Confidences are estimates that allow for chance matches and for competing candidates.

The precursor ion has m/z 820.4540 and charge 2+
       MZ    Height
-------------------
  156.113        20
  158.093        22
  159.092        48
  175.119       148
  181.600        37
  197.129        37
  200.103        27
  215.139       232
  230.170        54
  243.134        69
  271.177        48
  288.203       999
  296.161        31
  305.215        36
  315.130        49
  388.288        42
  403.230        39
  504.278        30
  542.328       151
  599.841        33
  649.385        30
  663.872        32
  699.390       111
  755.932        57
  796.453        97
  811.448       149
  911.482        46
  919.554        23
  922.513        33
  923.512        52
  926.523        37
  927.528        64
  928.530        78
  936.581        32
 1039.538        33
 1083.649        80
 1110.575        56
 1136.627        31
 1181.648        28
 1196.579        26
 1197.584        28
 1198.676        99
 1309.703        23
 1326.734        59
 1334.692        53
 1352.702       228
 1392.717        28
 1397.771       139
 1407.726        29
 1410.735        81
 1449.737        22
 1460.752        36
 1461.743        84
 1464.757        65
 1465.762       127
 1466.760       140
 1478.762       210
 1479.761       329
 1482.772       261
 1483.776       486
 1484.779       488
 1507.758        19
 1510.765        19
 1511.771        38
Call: EIAQDFK[+304.2071]TDLR (confident, 99%)
Modified residues: a TMTpro tag on K7
Error: +2.0 ppm
Observed mass: 1638.893 Da
Fragment matches: 288.203 y2 | 215.139 a2 | 1352.702 b9 | 542.328 y6 2+ | 811.448 parent-H2O 2+ | 175.119 y1 | 1397.771 y9 | 699.390 y9 2+ | 1198.676 y7 | 796.453 internal-DFK[+304.2071]T | 1083.649 y6 | 243.134 b2 | 1326.734 y8 | 755.932 y10 2+ | 1334.692 b9-H2O | 315.130 internal-AQD | 271.177 y2-NH3 | 403.230 y3 | 305.215 intact tag | 599.841 y7 2+ | 936.581 y5 | 663.872 y8 2+ | 1136.627 b7 | 296.161 b3-H2O | 649.385 internal-K[+304.2071]TD | 504.278 y4 | 1181.648 y7-NH3 | 200.103 internal-AQ | 1309.703 y8-NH3 | 919.554 y5-NH3 | 158.093 y1-NH3

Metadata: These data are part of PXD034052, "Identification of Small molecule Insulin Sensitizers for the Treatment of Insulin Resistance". The sample derives from Mus musculus. The study develops a luminescence-based high-throughput assay for GLUT4 translocation and identifies a small-molecule insulin sensitizer that acts through Unc119 proteins, independently of PPAR. Proteomics samples were TMTpro 16-plex labelled, pooled and fractionated, so each run holds a mix of conditions. Recorded for this sample: multiplex: pooled TMTpro-16plex channels of mixed experimental conditions. Protease for the digest: trypsin. Recorded with HCD fragmentation (instrument: Orbitrap Eclipse).